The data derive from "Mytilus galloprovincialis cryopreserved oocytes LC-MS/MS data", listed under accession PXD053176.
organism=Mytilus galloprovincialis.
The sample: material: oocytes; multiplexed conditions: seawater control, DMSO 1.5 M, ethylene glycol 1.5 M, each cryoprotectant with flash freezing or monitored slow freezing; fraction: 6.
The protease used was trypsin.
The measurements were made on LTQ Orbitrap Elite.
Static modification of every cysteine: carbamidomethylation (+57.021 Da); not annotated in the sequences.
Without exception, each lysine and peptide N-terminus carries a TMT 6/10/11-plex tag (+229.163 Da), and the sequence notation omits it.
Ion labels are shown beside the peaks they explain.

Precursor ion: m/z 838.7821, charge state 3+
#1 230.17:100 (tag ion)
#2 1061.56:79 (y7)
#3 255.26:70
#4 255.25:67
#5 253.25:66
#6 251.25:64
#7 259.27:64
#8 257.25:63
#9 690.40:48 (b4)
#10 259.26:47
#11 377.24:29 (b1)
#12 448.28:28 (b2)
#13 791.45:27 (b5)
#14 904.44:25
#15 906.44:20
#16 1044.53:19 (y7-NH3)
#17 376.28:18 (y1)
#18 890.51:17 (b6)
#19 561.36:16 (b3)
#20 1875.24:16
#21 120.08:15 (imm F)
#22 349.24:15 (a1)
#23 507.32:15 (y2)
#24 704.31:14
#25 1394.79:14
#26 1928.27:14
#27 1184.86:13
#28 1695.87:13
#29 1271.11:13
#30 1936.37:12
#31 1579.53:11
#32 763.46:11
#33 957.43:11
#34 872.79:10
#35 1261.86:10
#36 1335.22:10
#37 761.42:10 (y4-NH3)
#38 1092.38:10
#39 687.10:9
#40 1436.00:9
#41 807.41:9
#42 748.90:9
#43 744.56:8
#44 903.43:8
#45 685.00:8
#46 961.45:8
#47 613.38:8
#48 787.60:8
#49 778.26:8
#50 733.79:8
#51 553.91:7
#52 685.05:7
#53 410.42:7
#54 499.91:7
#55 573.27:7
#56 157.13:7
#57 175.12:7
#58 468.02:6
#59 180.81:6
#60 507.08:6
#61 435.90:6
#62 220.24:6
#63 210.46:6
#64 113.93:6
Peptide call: FALETVLFSTDPADRDMK (high, 99%)
Chemical formula: C107[13C]8H182N24[15N]2O34S | Calculated monoisotopic mass: 2513.3242 Da | Precursor mass error: +0.1 ppm | From protein: Lysosomal protein NCU-G1 (MGAL_10B065666, A0A8B6FR73) | Neutral mass: 2513.324 Da | Residues whose order the peaks leave open: L7-D11, P12-D16